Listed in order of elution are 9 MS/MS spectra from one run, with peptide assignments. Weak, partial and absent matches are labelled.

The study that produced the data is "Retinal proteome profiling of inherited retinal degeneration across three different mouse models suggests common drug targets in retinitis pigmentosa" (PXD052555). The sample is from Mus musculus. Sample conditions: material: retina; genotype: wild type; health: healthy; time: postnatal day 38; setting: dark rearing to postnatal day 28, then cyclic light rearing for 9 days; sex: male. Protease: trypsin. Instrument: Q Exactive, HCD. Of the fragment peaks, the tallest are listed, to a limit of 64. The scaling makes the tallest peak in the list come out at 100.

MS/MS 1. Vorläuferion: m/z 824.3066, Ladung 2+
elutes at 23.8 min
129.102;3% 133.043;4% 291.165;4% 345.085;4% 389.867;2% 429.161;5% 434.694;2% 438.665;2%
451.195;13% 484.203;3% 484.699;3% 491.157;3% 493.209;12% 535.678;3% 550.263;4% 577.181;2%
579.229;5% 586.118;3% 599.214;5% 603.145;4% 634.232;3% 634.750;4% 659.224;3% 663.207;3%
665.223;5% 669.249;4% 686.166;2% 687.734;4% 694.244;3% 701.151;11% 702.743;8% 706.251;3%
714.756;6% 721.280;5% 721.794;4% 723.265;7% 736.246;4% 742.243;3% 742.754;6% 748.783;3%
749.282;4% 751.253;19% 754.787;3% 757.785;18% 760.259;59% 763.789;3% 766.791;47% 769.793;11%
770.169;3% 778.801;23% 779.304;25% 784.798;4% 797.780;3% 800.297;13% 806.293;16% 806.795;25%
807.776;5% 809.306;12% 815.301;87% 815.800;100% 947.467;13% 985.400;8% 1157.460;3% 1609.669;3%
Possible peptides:
#1 DSC[+57.0215]QGDSGGPVVC[+57.0215]SGK with a calcium ion in place of two protons (+37.947 Da) (unlocalised) (possible)
Assigned peaks: 291.165 y3; 451.195 y4; 550.263 y5; 947.467 y10; 1157.460 y12; 579.229 y12^2; 723.265 y14^2; 766.791 y15^2; 491.157 b4; 701.151 b6; 129.102 y1-H2O; 634.750 y13-NH3^2; 714.756 y14-NH3^2; 757.785 y15-H2O^2; 345.085 b3-H2O; 770.169 b7-H2O; 815.301 parent-H2O^2; 815.800 parent-NH3^2; 133.043 C(cam) immonium

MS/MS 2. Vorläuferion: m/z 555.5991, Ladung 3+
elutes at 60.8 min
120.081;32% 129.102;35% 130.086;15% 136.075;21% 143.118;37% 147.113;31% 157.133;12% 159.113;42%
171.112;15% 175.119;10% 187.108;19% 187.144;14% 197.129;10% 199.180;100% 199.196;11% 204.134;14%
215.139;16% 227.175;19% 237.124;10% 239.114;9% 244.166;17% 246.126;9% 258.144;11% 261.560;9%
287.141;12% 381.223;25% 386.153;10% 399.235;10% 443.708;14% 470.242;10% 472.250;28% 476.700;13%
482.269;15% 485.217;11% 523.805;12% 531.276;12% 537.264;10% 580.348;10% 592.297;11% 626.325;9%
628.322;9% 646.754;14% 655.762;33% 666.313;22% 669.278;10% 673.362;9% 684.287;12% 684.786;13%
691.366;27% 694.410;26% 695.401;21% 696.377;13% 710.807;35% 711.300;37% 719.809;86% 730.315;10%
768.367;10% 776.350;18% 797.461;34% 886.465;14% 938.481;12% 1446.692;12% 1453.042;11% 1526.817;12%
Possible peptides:
#1 LIASVADDEAAVPNNK, carrying a calcium ion in place of two protons (+37.947 Da) at an undetermined site (possible)
#2 THM[+15.9949]VVSNTLEDFQK (unlikely)
The fragments do not clearly separate these candidates.
Assigned peaks (first sequence): 147.113 y1; 472.250 y4; 684.287 y13^2; 719.809 y14^2; 776.350 y15^2; 227.175 b2; 129.102 y1-H2O; 130.086 y1-NH3; 710.807 y14-H2O^2; 711.300 y14-NH3^2; 199.180 a2; 258.144 int(ASV); 684.786 y13^2 M+1

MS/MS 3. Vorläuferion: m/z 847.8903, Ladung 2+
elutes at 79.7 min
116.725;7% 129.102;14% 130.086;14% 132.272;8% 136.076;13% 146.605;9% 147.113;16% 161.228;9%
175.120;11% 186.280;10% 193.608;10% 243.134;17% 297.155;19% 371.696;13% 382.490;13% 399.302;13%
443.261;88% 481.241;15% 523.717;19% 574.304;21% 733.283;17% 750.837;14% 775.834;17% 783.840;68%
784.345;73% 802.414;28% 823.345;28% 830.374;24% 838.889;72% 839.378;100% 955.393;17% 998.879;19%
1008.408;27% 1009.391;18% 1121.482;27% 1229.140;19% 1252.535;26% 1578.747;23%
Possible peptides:
#1 LEQGQAIDDLMPAQK + a calcium ion in place of two protons (+37.947 Da) (site open) (probable)
Protein: Creatine kinase B-type (Ckb, Q04447) | Position in protein: 367-381
Assigned peaks: 147.113 y1; 443.261 y4; 574.304 y5; 802.414 y7; 955.393 y8; 243.134 b2; 1008.408 b9; 1121.482 b10; 1252.535 b11; 129.102 y1-H2O; 130.086 y1-NH3; 838.889 parent-H2O^2; 839.378 parent-NH3^2; 297.155 int(PAQ)

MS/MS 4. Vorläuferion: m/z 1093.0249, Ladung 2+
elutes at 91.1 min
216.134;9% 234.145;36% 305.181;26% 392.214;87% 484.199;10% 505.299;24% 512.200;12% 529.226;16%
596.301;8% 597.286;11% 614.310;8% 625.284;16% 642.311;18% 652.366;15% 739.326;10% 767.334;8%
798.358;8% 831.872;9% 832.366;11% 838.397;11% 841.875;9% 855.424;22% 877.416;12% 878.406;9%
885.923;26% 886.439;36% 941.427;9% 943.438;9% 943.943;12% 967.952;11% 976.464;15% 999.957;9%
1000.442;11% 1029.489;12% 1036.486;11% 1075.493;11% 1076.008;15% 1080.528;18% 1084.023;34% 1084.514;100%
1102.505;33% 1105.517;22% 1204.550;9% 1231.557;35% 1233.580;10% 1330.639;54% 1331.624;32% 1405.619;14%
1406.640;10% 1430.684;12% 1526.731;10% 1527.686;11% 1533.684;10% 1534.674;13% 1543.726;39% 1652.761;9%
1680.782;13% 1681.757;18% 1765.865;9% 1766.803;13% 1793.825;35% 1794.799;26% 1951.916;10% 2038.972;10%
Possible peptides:
#1 LGEDNINVVEGNEQFISASK + a sodium ion in place of a proton (+21.982 Da) (site open) (probable)
Protein: Serine protease 1 (PRSS1, P00760) | Position in protein: 73-92
Assigned peaks: 234.145 y2; 305.181 y3; 392.214 y4; 505.299 y5; 652.366 y6; 1080.528 y10; 1231.557 y11; 1330.639 y12; 1543.726 y14; 885.923 y16^2; 943.438 y17^2; 1036.486 y19^2; 529.226 b5; 642.311 b6; 855.424 b8; 1105.517 b10; 1405.619 b13; 1533.684 b14; 1793.825 b16; 1951.916 b18; 2038.972 b19; 216.134 y2-H2O; 1526.731 y14-NH3; 877.416 y16-NH3^2; 512.200 b5-NH3; 625.284 b6-NH3; 739.326 b7-NH3; 838.397 b8-NH3; 1084.023 parent-H2O^2; 1084.514 parent-NH3^2; 943.943 y17^2 M+1

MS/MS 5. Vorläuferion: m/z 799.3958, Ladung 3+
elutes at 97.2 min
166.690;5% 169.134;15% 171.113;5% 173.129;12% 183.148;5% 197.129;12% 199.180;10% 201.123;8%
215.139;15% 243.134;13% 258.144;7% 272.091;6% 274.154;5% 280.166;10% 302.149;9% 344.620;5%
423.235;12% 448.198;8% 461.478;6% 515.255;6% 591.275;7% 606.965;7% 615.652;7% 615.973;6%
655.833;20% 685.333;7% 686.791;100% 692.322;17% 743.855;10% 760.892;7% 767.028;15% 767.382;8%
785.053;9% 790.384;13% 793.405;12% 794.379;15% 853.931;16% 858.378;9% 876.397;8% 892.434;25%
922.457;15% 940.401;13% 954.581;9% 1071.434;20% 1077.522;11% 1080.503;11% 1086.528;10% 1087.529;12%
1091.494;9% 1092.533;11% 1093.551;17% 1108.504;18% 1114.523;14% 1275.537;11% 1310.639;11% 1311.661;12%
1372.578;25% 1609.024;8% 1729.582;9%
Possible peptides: no peptide assigned

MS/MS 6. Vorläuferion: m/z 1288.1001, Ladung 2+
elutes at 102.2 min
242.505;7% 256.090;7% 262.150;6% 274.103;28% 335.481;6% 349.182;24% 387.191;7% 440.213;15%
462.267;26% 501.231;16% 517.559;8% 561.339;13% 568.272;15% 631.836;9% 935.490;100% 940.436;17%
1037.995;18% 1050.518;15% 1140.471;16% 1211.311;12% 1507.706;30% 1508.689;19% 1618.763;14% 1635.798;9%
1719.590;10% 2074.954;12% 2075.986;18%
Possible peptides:
#1 [+57.0215]-TDLNPDNLQGGDDLDPNYVLSSR (likely)
Assigned peaks: 262.150 y2; 349.182 y3; 462.267 y4; 561.339 y5; 935.490 y8; 1050.518 y9; 1507.706 y14; 2074.954 y19; 1037.995 y19^2; 274.103 b2; 387.191 b3; 501.231 b4; 940.436 b8; 256.090 b2-H2O; 440.213 int(DLNP); 568.272 int(PDNLQ)

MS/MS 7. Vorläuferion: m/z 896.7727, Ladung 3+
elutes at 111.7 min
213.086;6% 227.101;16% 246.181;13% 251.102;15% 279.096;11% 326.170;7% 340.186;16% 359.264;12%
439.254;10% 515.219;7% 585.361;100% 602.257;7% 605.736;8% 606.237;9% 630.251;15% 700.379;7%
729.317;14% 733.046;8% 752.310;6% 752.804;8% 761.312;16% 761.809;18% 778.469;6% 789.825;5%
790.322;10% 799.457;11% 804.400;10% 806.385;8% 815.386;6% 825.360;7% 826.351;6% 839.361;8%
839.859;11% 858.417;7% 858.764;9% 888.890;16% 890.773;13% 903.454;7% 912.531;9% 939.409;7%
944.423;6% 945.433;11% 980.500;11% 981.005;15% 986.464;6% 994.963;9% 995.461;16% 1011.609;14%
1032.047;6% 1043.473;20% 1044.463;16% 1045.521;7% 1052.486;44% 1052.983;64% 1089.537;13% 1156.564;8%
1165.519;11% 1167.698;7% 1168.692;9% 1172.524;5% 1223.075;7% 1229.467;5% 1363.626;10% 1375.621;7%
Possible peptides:
#1 DYVDHVSQVEPVDGVVLVDPELVK + a calcium ion in place of two protons (+37.947 Da) (site open) (probable)
Protein: S-arrestin (Sag, P20443) | Position in protein: 31-54
Assigned peaks: 246.181 y2; 359.264 y3; 585.361 y5; 700.379 y6; 799.457 y7; 912.531 y8; 1011.609 y9; 1167.698 y11; 980.500 y18^2; 279.096 b2; 630.251 b5; 729.317 b6; 944.423 b8; 1043.473 b9; 605.736 b10^2; 761.312 b13^2; 789.825 b14^2; 839.361 b15^2; 888.890 b16^2; 945.433 b17^2; 994.963 b18^2; 1052.486 b19^2; 1165.519 b21^2; 752.310 b13-H2O^2; 752.804 b13-NH3^2; 986.464 b18-NH3^2; 251.102 a2; 602.257 a5; 890.773 parent-H2O^3; 213.086 int(DP); 227.101 int(PE); 340.186 int(PEL); 439.254 int(PELV); 606.237 b10^2 M+1; 761.809 b13^2 M+1; 790.322 b14^2 M+1; 839.859 b15^2 M+1; 981.005 y18^2 M+1; 995.461 b18^2 M+1; 1052.983 b19^2 M+1; 1168.692 y11 M+1

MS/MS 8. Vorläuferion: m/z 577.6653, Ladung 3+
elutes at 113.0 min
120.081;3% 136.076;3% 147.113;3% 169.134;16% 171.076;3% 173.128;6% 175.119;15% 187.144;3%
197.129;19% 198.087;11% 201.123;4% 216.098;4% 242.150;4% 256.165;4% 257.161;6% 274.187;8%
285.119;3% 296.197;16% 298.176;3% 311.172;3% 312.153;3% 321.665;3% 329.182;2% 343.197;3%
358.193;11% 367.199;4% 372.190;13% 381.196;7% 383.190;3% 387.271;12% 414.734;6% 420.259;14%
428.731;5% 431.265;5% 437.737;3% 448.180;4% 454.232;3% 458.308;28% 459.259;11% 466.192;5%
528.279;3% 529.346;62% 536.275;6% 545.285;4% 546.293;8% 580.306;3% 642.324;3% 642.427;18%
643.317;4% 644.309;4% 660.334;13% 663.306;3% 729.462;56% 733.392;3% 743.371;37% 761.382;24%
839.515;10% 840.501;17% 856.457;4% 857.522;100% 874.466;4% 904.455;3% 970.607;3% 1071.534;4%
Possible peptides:
#1 PVVYSNTIQSLAAIVR (confident)
Mods: none | Calculated monoisotopic mass: 1729.9727 Da | Cleavages seen: 14 of 15 | Protein: Guanine nucleotide-binding protein G(o) subunit alpha (Gnao1, P18872) | Position in protein: 71-86 | Order taken from the database: P1-V2
Assigned peaks: 175.119 y1; 274.187 y2; 387.271 y3; 458.308 y4; 529.346 y5; 642.427 y6; 729.462 y7; 857.522 y8; 970.607 y9; 197.129 b2; 296.197 b3; 459.259 b4; 546.293 b5; 660.334 b6; 761.382 b7; 874.466 b8; 257.161 y2-NH3; 839.515 y8-H2O; 840.501 y8-NH3; 420.259 y8-H2O^2; 528.279 b5-H2O; 642.324 b6-H2O; 743.371 b7-H2O; 856.457 b8-H2O; 169.134 a2; 431.265 a4; 733.392 a7; 173.128 int(SL-CO); 198.087 int(NT-H2O); 201.123 int(SL); 216.098 int(NT); 242.150 int(IQ); 256.165 int(LAA); 311.172 int(NTI-H2O); 329.182 int(NTI); 343.197 int(TIQ); 466.192 int(YSNT); 136.076 Y immonium

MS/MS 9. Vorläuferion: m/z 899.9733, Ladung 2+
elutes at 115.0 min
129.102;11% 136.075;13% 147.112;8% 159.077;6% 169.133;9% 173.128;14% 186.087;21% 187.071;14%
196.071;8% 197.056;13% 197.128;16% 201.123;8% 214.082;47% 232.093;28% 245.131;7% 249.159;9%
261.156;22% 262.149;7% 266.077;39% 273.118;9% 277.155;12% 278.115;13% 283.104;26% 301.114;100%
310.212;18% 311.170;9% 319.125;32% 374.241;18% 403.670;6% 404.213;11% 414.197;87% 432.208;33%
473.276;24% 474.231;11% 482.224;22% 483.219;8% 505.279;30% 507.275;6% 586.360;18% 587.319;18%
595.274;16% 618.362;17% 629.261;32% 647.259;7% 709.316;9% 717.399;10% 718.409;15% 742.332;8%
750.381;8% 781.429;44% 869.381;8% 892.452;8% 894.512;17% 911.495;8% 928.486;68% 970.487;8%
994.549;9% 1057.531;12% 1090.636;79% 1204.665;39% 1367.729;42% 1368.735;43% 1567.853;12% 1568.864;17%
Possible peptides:
#1 [+57.0215]-SSSIYNPVIYIMLNK (likely)
Assigned peaks: 147.112 y1; 261.156 y2; 374.241 y3; 505.279 y4; 618.362 y5; 781.429 y6; 894.512 y7; 1090.636 y9; 1204.665 y10; 1367.729 y11; 1567.853 y13; 232.093 b2; 319.125 b3; 432.208 b4; 595.274 b5; 709.316 b6; 129.102 y1-H2O; 214.082 b2-H2O; 301.114 b3-H2O; 414.197 b4-H2O; 404.213 a4; 169.133 int(PV-CO); 173.128 int(SI-CO); 197.128 int(PV); 201.123 int(SI); 245.131 int(IM); 249.159 int(IY-CO); 277.155 int(IY); 278.115 int(YN); 310.212 int(PVI); 311.170 int(NPV); 473.276 int(PVIY); 474.231 int(YNPV); 586.360 int(PVIYI); 717.399 int(PVIYIM); 136.075 Y immonium; 1368.735 y11 M+1; 1568.864 y13 M+1